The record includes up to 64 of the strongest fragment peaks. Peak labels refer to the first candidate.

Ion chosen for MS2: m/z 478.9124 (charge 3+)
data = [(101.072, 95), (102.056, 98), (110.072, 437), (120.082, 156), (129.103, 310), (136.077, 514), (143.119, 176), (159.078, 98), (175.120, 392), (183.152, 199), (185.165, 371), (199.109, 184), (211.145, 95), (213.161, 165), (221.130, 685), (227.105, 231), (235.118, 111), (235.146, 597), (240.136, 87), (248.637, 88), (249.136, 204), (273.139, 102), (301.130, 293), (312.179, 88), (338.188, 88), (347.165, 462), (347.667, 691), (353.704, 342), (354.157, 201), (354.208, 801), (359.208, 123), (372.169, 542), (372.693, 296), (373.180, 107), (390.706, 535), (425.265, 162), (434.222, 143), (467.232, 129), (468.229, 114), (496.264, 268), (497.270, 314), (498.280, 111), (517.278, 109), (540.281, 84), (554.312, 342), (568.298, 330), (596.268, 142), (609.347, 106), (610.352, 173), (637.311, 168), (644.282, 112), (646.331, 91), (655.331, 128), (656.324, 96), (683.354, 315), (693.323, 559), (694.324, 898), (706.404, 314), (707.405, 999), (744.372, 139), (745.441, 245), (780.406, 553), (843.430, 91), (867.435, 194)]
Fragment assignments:
780.406,y6
372.169,b3
390.706,y6^2
136.077,immonium Y
110.072,immonium H
175.120,y1
554.312,y4
568.298,b5
683.354,y5
301.130,b2
354.157,b3-18
867.435,y7
637.311,b6-18
425.265,y3
434.222,y7^2
655.331,b6
235.118,b4^2
273.139,a2
102.056,immonium E
312.179,y2
Peptide: HYAPVSPEELHR
Probability: 99%
Chemical formula: C64H95N19O19; Mass error: +7.1 ppm; Share of listed intensity explained: 32%; Bonds covered: 10 of 11; Source protein: Alanine--tRNA ligase (alaS, A0A1M6ID53); Residues: 600-611; Neutral mass: 1433.715 Da; Specificity: one end was not made by the enzyme; Order taken from the database: H1-Y2

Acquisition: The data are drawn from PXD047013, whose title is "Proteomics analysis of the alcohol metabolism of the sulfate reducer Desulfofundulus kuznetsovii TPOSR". Organism of origin: Desulfofundulus sp. TPOSR. Sample details: strain: TPOSR (DSM 110707); genome: GCF_011393055.1; material: cells; treatment: methanol (20 mM) as electron donor; time: mid-exponential phase. Digestion of the proteins employed trypsin. Run on Orbitrap Exploris 480, fragmented with HCD.